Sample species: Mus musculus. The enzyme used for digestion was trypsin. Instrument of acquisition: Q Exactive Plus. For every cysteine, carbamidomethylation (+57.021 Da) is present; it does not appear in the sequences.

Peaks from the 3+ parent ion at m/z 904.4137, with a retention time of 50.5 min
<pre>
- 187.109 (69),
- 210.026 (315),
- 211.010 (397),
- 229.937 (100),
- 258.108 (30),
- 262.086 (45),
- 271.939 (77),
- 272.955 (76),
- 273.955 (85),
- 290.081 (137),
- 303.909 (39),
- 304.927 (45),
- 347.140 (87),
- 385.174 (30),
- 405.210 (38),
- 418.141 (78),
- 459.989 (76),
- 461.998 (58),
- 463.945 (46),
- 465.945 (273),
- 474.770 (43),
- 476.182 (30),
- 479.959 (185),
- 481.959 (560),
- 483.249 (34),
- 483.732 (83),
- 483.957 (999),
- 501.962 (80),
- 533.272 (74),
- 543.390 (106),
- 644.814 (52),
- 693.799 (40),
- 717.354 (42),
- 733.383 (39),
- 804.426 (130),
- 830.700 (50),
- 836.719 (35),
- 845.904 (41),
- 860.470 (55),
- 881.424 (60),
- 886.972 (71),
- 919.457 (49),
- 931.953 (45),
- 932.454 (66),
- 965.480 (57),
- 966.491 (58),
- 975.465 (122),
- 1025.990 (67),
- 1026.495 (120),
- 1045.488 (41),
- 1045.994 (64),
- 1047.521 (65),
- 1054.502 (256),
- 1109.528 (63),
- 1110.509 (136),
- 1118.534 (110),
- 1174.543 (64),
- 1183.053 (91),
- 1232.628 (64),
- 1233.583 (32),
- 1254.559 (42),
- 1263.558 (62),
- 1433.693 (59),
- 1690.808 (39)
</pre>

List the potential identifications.
SVCEQGTSTAEQNSGKQDATVQTER, 0.99

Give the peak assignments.
| m/z | ion |
|---|---|
| 405.210 | y3 |
| 533.272 | y4 |
| 733.383 | y6 |
| 804.426 | y7 |
| 919.457 | y8 |
| 1047.521 | y9 |
| 1232.628 | y11 |
| 1433.693 | y13 |
| 717.354 | y13^2+ |
| 1690.808 | y15 |
| 845.904 | y15^2+ |
| 881.424 | y16^2+ |
| 931.953 | y17^2+ |
| 975.465 | y18^2+ |
| 1025.990 | y19^2+ |
| 1054.502 | y20^2+ |
| 1118.534 | y21^2+ |
| 1183.053 | y22^2+ |
| 187.109 | b2 |
| 347.140 | b3 |
| 476.182 | b4 |
| 1045.488 | y20-H2O^2+ |
| 1045.994 | y20-NH3^2+ |
| 1109.528 | y21-H2O^2+ |
| 1174.543 | y22-NH3^2+ |
| 1254.559 | y23-NH3^2+ |
| 418.141 | int CEQ |
| 932.454 | y17^2+ M+1 |
| 1026.495 | y19^2+ M+1 |